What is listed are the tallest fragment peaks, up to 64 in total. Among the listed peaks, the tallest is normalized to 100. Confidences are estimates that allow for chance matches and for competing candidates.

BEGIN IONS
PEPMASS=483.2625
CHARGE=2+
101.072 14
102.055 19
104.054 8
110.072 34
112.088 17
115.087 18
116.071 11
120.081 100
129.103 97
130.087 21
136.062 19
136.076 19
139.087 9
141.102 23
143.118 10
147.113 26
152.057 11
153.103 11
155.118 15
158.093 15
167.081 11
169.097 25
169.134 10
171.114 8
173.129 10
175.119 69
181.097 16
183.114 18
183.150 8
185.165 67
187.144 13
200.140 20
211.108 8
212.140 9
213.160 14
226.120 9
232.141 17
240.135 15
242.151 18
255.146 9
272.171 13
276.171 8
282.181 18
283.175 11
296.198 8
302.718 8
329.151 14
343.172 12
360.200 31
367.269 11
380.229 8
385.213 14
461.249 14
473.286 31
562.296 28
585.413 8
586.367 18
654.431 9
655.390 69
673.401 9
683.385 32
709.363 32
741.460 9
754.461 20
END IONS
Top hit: LVS(+79.97)LIQGR
Match probability: 0.99
Next best: n/a
PTMs: phosphorylation on S3
Formula: C39H73N12O14P
Mass error: -0.2 ppm
Share of listed intensity explained: 32%
Bonds covered: 6 of 7
Source protein: Nucleosome assembly protein (naf-1, F5HGC3)
Neutral mass: 964.510 Da
Stretches of unproven order: L1-V2
Ions assigned: y6-H3PO4 = 655.39 | y1 = 175.12 | a2 = 185.17 | y3 = 360.20 | y4 = 473.29 | y7-H3PO4 = 754.46 | b3-H3PO4 = 282.18 | y5 = 586.37 | immonium R-NH3 = 112.09 | y2 = 232.14 | y1-NH3 = 158.09 | b2 = 213.16 | immonium Q = 101.07 | y3-NH3 = 343.17

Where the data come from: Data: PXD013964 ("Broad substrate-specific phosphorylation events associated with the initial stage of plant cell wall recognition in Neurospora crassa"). Organism: Neurospora crassa. Sample conditions: strain: FGSC 2489; genotype: wild type; medium: Vogel's salts, pre-grown on 2% sucrose; treatment: D-glucose; dose: 2 mM; time: 2 minute; extract: IMAC phosphopeptide enrichment. Cleavage enzyme: trypsin. The experiment used Q Exactive as its mass spectrometer.